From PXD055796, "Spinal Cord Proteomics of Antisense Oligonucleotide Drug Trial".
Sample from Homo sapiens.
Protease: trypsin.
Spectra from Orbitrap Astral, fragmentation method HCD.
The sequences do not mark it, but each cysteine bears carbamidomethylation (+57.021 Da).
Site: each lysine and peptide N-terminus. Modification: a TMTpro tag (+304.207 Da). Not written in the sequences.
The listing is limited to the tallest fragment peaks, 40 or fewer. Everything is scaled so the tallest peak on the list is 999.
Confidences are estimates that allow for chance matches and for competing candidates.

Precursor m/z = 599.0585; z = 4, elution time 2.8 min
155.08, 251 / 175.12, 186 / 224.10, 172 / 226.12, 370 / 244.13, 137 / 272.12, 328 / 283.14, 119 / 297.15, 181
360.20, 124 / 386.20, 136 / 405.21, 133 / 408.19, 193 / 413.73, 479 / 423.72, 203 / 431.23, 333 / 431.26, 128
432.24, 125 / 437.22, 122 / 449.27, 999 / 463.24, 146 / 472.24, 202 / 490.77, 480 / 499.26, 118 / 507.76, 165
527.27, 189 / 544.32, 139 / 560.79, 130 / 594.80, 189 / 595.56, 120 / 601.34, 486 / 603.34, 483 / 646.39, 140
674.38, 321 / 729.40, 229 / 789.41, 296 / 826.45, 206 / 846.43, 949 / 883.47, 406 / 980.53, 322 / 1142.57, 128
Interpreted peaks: 175.12 [y1 +R]; 360.20 [y3 +GQ]; 431.23 [y4 +A]; 544.32 [y5 +I]; 601.34 [y6 +G]; 729.40 [y7 +Q]; 826.45 [y8 +P]; 413.73 [y8++]; 883.47 [y9 +G]; 980.53 [y10 +P]; 490.77 [y10++]; 449.27 [b2 +GS]; 603.34 [b4 +PG]; 674.38 [b5 +A]; 789.41 [b6 +D]; 846.43 [b7 +G]; 1142.57 [b11]; 405.21 [y8-NH3++]; 560.79 [y12-H2O++]; 431.26 [b2-H2O]; 646.39 [a5]; 594.80 [precursor-NH3++++]; 155.08 [internal PG]; 226.12 [internal PQ]; 272.12 [internal P[Oxidation]GT]; 283.14 [internal GPQ]; 297.15 [internal PAGA]
Candidate peptides:
- GSPGADGPAGAP[Oxidation]GTPGPQGIAGQR (0.70)
Precursor neutral mass: 2392.205 Da